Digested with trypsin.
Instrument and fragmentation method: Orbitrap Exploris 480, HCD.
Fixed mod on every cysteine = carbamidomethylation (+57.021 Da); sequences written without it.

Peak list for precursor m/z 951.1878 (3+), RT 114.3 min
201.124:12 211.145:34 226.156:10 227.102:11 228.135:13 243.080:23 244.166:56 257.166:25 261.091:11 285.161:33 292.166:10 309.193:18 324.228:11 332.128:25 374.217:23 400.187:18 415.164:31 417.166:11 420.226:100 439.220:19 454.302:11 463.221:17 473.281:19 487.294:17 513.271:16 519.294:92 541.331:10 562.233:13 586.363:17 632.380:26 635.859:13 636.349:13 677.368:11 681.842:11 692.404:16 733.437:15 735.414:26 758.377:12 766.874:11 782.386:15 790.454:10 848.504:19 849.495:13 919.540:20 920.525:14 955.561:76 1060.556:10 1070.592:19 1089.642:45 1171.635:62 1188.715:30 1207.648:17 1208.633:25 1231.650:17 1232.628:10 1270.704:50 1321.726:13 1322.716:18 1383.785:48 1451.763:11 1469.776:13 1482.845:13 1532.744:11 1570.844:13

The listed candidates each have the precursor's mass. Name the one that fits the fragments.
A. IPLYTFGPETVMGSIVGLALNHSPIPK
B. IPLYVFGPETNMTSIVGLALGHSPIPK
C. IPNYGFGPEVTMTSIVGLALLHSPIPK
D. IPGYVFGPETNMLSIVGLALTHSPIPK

Option B, IPLYVFGPETNMTSIVGLALGHSPIPK. Matching the b and y ions to the spectrum gives 8 for A, 15 for B, 4 for C and 5 for D.

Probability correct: 0.99
Peaks accounted for:
| m/z | ion |
|---|---|
| 211.145 | b2 |
| 226.156 | y2-H2O |
| 244.166 | y2 |
| 324.228 | b3 |
| 454.302 | y4 |
| 473.281 | int(PLYV) |
| 487.294 | b4 |
| 541.331 | y5 |
| 586.363 | b5 |
| 677.368 | int(PLYVFG) |
| 733.437 | b6 |
| 735.414 | y7 |
| 790.454 | b7 |
| 848.504 | y8 |
| 919.540 | y9 |
| 1089.642 | y11 |
| 1188.715 | y12 |
| 1231.650 | b11 |
| 1532.744 | b14-H2O |